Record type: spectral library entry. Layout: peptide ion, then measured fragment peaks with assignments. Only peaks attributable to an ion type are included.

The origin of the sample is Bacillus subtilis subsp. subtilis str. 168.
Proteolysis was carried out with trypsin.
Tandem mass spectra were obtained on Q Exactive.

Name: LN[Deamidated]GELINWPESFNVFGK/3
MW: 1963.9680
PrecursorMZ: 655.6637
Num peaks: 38
120.081 190 F immonium
129.102 71 y1-H2O
130.086 47 y1-NH3
147.113 64 y1
159.092 999 W immonium
173.056 21 internal-N[Deamidated]G
199.108 130 internal-PE-CO
201.123 54 a2
204.135 108 y2
227.104 107 internal-PE
227.175 20 internal-LI
228.135 18 internal-IN
229.117 33 b2
235.108 22 internal-SF
243.134 25 internal-EL
262.119 27 internal-FN
286.138 26 b3
300.155 41 internal-GEL
302.098 85 internal-N[Deamidated]GE
349.151 32 internal-SFN
351.203 143 y3
397.173 78 b4-H2O
415.181 160 b4
450.273 39 y4
500.270 76 a5
510.261 22 b5-H2O
512.758 72 y9^2
528.266 72 b5
564.310 50 y5
613.356 26 a6
641.342 22 b6
674.314 43 internal-PESFNV
755.396 58 b7
798.412 174 y7
924.442 42 b8-NH3
927.452 116 y8
941.462 22 b8
1024.509 295 y9
Certainty: 0.95

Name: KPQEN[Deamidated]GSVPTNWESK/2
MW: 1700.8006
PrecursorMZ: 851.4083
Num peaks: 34
129.103 135 y1-H2O
130.087 57 y1-NH3
147.113 51 y1
159.092 139 W immonium
209.129 21 b2-NH3
216.134 60 y2-H2O
226.120 101 internal-PQ
226.156 120 b2
234.145 290 y2
313.151 44 internal-PTN
336.205 46 b3-H2O
337.193 21 b3-NH3
345.178 62 y3-H2O
355.164 69 internal-PQE
363.187 78 y3
470.189 38 internal-PQEN[Deamidated]
483.260 23 b4
499.230 25 internal-PTNW
549.270 76 y4
577.267 25 b11^2
598.284 211 b5
628.275 44 internal-PTNWE
663.307 24 y5
670.312 24 b12^2
787.364 75 y14^2
823.405 22 b8-H2O
841.415 189 b8
861.410 364 y7
1104.541 130 y10
1153.539 65 b11
1219.562 44 y11
1348.603 36 y12
1573.728 38 y14
1701.810 999 precursor
Certainty: 0.99

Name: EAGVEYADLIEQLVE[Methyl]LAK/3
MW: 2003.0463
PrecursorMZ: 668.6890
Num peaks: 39
101.071 116 Q immonium
102.056 441 a1
129.066 127 internal-AG
129.102 999 y1-H2O
130.086 299 y1-NH3
136.076 925 Y immonium
147.113 559 y1
173.092 180 a2
183.076 286 b2-H2O
187.073 147 internal-AD
201.124 156 y2-NH3
207.114 205 internal-YA-CO
215.139 280 internal-IE-CO
218.150 524 y2
227.175 123 internal-LI
229.118 302 internal-VE
235.109 181 internal-YA
240.098 377 b3-H2O
243.135 410 internal-IE
258.109 304 b3
329.180 106 a4
331.233 341 y3
339.167 329 b4-H2O
350.135 235 internal-YAD
353.182 132 internal-IEQ-H2O
356.217 231 internal-LIE
357.176 171 b4
371.192 95 internal-IEQ
468.209 364 b5-H2O
474.295 616 y4
479.177 125 internal-EYAD
573.363 718 y5
686.442 161 y6
702.305 126 b7-H2O
797.472 123 y7-NH3
814.503 193 y7
835.350 237 b8
943.547 791 y8
948.435 148 b9
Certainty: 0.90